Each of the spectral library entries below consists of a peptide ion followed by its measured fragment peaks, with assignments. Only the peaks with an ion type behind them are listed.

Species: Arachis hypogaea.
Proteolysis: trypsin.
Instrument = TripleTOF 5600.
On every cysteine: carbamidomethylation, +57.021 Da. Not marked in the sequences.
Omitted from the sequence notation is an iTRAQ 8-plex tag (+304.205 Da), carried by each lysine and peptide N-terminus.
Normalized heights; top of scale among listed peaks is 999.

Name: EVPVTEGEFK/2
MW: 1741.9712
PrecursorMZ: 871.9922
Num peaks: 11
305.21 142 whole tag
406.25 83 a1+
434.25 999 b1+
451.33 165 y1+
505.34 89 a2+
533.33 260 b2+
598.39 145 y2+
862.97 127 precursor-H2O++
1014.53 107 y6+
1210.65 479 y8+
1309.72 115 y9+
Match confidence: secure, 99%

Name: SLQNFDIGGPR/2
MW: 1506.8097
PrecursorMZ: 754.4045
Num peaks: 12
305.21 18 whole tag
369.19 26 y4-NH3+
386.22 31 y4+
392.24 61 b1+
499.30 178 y5+
505.33 23 b2+
747.44 17 b4+
875.43 30 y8+
1003.51 43 y9+
1009.51 68 b6+
1116.58 56 y10+
1507.81 999 precursor+
Match confidence: secure, 99%